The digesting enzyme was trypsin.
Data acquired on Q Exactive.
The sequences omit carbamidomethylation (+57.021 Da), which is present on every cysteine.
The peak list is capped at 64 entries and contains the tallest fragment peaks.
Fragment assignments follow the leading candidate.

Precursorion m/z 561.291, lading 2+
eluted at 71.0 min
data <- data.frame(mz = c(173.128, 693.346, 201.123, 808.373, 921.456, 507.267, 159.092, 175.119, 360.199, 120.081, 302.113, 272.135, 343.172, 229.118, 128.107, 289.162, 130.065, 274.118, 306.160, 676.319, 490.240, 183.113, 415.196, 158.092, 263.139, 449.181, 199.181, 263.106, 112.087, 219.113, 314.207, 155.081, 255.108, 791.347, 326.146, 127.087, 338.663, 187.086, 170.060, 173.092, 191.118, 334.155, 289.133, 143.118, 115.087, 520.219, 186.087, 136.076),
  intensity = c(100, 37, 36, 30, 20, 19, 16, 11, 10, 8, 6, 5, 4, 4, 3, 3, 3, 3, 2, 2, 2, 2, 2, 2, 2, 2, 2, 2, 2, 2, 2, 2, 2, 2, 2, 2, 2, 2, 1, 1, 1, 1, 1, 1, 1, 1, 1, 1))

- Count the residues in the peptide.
  9 amino acid residues.

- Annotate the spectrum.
  y1 +R: 175.119
y2 +N: 289.162
y3 +A: 360.199
y4 +F: 507.267
y5 +W: 693.346
y6 +D: 808.373
y7 +L: 921.456
b2 +SL: 201.123
b3 +L: 314.207
y1-NH3: 158.092
y2-NH3: 272.135
y3-NH3: 343.172
y4-NH3: 490.240
y5-NH3: 676.319
y5-NH3++: 338.663
y6-NH3: 791.347
b2-H2O: 183.113
a2: 173.128
internal AN: 186.087
internal FA-CO: 191.118
internal FA: 219.113
internal LD: 229.118
internal DW-CO: 274.118
internal DW: 302.113
internal WF-CO: 306.160
internal WF: 334.155
internal LDW: 415.196
internal DWF: 449.181
internal DWFA: 520.219
immonium R-NH3: 112.087
immonium F: 120.081
immonium W: 159.092

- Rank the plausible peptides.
  SLLDWFANR (0.99)

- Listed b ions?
  b2 and b3.

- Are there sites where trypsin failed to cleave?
  None present.